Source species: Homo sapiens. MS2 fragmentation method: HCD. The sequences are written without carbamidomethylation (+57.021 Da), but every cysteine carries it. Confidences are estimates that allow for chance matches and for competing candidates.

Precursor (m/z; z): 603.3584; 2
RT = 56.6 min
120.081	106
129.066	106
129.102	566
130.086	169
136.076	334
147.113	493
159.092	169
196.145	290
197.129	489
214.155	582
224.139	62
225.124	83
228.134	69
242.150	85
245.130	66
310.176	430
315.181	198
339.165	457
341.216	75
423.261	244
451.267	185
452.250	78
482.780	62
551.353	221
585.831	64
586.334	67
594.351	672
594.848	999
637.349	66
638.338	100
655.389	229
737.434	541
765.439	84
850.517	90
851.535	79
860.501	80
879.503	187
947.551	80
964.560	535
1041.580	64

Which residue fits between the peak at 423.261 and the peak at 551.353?
The peaks are 128.092 apart, matching lysine (K) with residue mass 128.095.

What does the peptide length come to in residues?
9 residues in total.

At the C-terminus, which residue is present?
Lysine, written K.

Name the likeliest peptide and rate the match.
QINLWKIYK
P(correct): 0.99

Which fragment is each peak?
y1 +K	147.113
y2 +Y	310.176
y3 +I	423.261
y4 +K	551.353
y5 +W	737.434
y6 +L	850.517
y7 +N	964.560
y7^2	482.780
b2 +QI	242.150
y1-H2O	129.102
y1-NH3	130.086
b2-H2O	224.139
b2-NH3	225.124
b3-NH3	339.165
b4-H2O	451.267
b4-NH3	452.250
b5-H2O	637.349
b6-H2O	765.439
b7-NH3	879.503
b8-H2O	1041.580
a2	214.155
precursor-H2O^2	594.351
int(IN)	228.134
int(WK)	315.181
int(INL)	341.216
immonium Y	136.076
immonium W	159.092